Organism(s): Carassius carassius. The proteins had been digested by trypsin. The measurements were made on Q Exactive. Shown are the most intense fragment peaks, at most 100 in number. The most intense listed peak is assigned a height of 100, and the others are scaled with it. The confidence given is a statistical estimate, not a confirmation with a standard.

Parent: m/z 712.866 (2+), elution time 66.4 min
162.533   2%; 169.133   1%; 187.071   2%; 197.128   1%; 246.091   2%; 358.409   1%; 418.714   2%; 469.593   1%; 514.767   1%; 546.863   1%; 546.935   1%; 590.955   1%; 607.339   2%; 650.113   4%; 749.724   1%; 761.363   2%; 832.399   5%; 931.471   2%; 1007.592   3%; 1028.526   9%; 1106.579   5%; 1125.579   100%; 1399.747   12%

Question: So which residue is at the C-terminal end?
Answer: Lysine [K].

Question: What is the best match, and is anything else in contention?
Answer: EGLPPVAIEDQEK
Estimated probability: 0.99

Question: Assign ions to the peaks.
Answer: y10 (1125.579) | y9 (1028.526) | y7 (832.399) | y6 (761.363) | b2 (187.071) | y8 (931.471) | y9^2 (514.767) | internal PV (197.128) | internal PV-CO (169.133)

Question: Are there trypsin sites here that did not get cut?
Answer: Missed cleavages: none.

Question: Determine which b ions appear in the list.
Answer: b2.

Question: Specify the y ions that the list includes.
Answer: y6, y7, y8, y9 and y10.

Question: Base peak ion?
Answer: The signal at m/z 1125.579 corresponds to y10, namely the last 10 residues (PPVAIEDQEK), charge 1+.